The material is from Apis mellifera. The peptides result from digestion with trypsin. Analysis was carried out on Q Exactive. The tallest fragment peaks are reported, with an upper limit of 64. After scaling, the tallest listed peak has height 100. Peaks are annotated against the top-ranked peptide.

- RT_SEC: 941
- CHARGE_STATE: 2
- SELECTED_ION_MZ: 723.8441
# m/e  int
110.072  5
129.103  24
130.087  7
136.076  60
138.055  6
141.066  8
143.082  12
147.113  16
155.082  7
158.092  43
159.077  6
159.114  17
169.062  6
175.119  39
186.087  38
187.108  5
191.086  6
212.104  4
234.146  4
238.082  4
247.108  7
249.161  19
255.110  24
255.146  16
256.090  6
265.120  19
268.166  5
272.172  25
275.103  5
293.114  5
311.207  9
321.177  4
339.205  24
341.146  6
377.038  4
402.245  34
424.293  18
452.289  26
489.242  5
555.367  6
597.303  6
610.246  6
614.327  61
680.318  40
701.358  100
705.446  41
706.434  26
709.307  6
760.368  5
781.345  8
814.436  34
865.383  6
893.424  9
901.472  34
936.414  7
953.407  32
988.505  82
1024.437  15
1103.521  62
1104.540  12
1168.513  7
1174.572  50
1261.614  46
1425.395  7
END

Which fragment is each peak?
  175.119 y1
  402.245 y3
  614.327 y5
  701.358 y6
  814.436 y7
  901.472 y8
  988.505 y9
  1103.521 y10
  1174.572 y11
  1261.614 y12
  186.087 b2
  597.303 y5-NH3
  169.062 b2-NH3
  255.110 b3-H2O
  256.090 b3-NH3
  158.092 a2
  141.066 int. AS-H2O
  159.077 int. AS
  341.146 int. PDQ

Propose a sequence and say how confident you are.
* NASADSSLSPDQVR | 0.99

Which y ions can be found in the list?
y1, y3, y5, y6, y7, y8, y9, y10, y11 and y12.